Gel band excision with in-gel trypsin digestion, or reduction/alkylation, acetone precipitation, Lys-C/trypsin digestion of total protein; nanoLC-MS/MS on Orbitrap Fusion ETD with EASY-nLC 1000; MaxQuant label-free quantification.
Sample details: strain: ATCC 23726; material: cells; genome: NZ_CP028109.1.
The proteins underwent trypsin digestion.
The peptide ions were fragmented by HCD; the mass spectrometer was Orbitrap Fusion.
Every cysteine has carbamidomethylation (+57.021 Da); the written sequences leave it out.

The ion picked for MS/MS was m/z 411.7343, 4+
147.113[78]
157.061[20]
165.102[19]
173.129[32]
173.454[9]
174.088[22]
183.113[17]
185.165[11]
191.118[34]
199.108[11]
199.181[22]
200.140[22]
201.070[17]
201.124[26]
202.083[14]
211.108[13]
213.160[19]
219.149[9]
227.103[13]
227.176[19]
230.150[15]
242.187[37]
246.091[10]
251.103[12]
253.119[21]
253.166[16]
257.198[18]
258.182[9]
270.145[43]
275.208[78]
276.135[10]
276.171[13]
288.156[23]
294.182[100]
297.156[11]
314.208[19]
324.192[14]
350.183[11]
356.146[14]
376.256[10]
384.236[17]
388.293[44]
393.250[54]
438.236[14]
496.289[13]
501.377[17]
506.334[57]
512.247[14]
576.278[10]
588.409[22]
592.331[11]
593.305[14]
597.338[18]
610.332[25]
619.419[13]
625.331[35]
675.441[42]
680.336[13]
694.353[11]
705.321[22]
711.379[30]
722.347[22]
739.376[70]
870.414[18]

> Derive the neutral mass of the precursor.
1642.908 Da, the result of (m/z minus 1.00728) times 4.

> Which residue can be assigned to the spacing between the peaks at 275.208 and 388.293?
The separation is 113.085, consistent with leucine or isoleucine (L/I) at residue mass 113.084.

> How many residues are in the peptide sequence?
It has 14 residues.

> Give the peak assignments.
147.11 → y1
275.21 → y2
388.29 → y3
501.38 → y4
588.41 → y5
675.44 → y6
246.09 → b2
870.41 → b7
257.20 → y2-H2O
258.18 → y2-NH3
270.15 → int SSI-H2O
288.16 → int SSI
314.21 → int SII
356.15 → int PEE
384.24 → int NIR
496.29 → int IRPE
512.25 → int RPEE

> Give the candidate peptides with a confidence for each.
#1 MNIRPEEVSSIIKK | firm, 99%

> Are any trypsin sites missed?
1, C-terminal to K13.

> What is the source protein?
ATP synthase subunit alpha (atpA, Q8RGE0), residues 1 to 14.

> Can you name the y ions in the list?
y1, y2, y3, y4, y5 and y6.